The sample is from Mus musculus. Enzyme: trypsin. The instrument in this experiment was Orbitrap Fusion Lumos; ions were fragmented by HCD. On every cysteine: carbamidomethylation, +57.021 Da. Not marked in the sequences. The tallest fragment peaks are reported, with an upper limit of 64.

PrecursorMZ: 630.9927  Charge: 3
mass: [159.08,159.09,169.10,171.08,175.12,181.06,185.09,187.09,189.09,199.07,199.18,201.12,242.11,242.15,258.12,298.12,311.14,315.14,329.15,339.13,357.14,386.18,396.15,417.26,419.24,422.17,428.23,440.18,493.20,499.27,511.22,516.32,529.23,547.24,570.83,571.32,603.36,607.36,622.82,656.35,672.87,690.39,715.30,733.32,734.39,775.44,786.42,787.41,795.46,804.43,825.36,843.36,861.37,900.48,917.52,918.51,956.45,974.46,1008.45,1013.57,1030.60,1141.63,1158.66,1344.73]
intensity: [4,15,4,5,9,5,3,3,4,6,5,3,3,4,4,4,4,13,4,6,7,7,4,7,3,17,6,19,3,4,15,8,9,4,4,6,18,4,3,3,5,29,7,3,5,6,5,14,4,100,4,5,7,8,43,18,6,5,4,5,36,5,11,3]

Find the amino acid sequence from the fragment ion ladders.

The 3+ precursor ion, m/z 630.9927, has neutral mass 1889.956 Da.

The y series is read from the C-terminus and starts from water plus a proton (19.018):
y1 175.12: +156.10 = R
y 417.26: +242.14 = a gap (could be E + L/I, or K + N, in either order)
y 516.32: +99.06 = V
y 603.36: +87.04 = S
y 690.39: +87.03 = S
y 804.43: +114.04 = N
y 917.52: +113.09 = L/I
y 1030.60: +113.08 = L/I
y 1158.66: +128.06 = Q
y 1344.73: +186.07 = W
Whole peptide (MH+) minus the last y ion: 546.23 = residues not identified by this step

From the N-terminus, the b series, with one proton (1.007) as its origin:
b 547.24: +546.23 = residues not identified by this step
b 733.32: +186.08 = W
b 861.37: +128.05 = Q
b 974.46: +113.09 = L/I

Partial sequence: <546.23>WQLLNSSV<242.14>R. Mass does not tell L from I, so L stands for either.

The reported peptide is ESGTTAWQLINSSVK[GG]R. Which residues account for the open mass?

ESGTTA weighs 546.229, for the gap of 546.23.
K[GG] weighs 242.138, for the gap of 242.14.
Peptide mass: 1889.960 Da (calculated).

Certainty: near certain
Peak assignments: 175.12: y1; 417.26: y2; 516.32: y3; 603.36: y4; 690.39: y5; 804.43: y6; 917.52: y7; 1030.60: y8; 1158.66: y9; 1344.73: y10; 672.87: y10 2+; 547.24: b6; 733.32: b7; 861.37: b8; 974.46: b9; 786.42: y6-H2O; 787.41: y6-NH3; 900.48: y7-NH3; 1013.57: y8-NH3; 1141.63: y9-NH3; 570.83: y9-H2O 2+; 571.32: y9-NH3 2+; 199.07: b2-H2O; 357.14: b4-H2O; 529.23: b6-H2O; 715.30: b7-H2O; 843.36: b8-H2O; 956.45: b9-H2O; 189.09: a2; 159.08: internal-GT; 242.15: internal-QL; 258.12: internal-AW; 315.14: internal-WQ; 386.18: internal-AWQ; 428.23: internal-WQL; 499.27: internal-AWQL; 159.09: imm(W)